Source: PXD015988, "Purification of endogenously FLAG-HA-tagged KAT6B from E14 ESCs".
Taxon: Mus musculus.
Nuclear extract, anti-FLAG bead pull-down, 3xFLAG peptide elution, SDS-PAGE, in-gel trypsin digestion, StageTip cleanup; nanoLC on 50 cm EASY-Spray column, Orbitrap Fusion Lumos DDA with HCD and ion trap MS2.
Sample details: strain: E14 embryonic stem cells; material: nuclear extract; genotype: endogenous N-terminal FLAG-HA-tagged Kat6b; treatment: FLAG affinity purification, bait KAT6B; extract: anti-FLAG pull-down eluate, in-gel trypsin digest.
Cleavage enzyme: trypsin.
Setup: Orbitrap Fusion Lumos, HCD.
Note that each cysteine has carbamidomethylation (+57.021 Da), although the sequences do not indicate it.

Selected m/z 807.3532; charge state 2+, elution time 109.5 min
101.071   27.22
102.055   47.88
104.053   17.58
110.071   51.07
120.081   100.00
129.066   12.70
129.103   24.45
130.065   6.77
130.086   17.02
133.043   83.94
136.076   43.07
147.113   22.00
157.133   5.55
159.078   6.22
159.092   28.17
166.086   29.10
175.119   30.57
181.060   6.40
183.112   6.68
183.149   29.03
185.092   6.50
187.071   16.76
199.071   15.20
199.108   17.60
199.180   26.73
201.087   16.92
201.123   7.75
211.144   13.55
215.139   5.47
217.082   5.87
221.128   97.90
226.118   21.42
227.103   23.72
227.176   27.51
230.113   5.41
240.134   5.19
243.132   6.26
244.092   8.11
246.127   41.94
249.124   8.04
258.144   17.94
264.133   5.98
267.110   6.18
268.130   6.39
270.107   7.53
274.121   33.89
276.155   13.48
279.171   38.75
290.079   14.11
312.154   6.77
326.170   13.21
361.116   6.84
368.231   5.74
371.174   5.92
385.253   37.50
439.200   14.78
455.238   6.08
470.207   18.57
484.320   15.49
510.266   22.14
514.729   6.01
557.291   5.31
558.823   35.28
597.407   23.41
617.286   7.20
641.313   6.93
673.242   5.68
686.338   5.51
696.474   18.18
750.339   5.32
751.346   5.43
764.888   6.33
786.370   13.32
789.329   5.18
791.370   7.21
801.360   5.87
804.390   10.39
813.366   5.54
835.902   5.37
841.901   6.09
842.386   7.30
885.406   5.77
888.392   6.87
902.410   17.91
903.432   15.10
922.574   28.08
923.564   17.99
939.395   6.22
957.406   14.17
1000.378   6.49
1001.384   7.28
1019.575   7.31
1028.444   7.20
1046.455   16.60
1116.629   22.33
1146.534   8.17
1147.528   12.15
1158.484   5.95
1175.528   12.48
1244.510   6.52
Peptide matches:
1) ILENSEDSSAECLF	0.99
Modified residues: only the fixed ones
Intensity explained: 26%
Protein match: Lymphocyte-specific helicase (Hells, Q60848)
Protein's organism: Mus musculus
Measured neutral mass: 1612.692 Da
Order taken from the database: E3-S5, S9-A10
Fragment ions:
166.09: y1
279.17: y2
439.20: y3
227.18: b2
557.29: b5
686.34: b6
801.36: b7
888.39: b8
1046.46: b10
957.41: b9-H2O
1028.44: b10-H2O
1158.48: b11-NH3
199.18: a2
102.06: E immonium
120.08: F immonium
133.04: C(cam) immonium